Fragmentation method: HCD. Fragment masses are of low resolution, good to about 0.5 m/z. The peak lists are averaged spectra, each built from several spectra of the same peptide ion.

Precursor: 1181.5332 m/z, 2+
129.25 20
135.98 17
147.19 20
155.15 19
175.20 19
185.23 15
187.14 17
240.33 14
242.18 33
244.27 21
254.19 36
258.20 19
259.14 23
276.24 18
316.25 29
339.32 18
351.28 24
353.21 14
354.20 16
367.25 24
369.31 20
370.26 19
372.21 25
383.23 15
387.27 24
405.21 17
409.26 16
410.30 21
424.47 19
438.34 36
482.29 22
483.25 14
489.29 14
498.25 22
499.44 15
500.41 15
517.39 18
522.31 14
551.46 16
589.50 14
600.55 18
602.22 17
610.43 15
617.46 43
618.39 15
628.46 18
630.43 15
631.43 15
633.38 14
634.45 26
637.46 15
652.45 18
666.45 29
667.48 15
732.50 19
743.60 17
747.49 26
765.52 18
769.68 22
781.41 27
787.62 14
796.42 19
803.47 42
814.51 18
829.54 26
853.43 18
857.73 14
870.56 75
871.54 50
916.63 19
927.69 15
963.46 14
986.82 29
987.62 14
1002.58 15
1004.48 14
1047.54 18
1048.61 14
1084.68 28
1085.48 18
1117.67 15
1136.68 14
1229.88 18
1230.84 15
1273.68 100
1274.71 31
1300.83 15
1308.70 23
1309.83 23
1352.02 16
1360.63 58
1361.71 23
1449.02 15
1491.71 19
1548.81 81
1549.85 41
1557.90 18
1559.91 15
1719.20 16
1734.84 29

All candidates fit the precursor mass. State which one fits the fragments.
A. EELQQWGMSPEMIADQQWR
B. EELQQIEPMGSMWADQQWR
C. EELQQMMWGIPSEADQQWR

A (EELQQWGMSPEMIADQQWR).

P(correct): 99%
Assigned peaks: y1 175.20, y3 489.29, y4 617.46, y5 732.50, y6 803.47, y7 916.63, y8 1047.54, y10 1273.68, y10^2 637.46, y11 1360.63, y12 1491.71, y13 1548.81, y14 1734.84, b2 259.14, b3 372.21, b4 500.41, b5 628.46, b6 814.51, b8 1002.58, b13 1559.91, b3-H2O 354.20, b4-H2O 482.29, b5-H2O 610.43, b6-H2O 796.42, b7-H2O 853.43, y4 iso1 618.39, y8 iso1 1048.61, y10 iso1 1274.71, y11 iso1 1361.71, y13 iso1 1549.85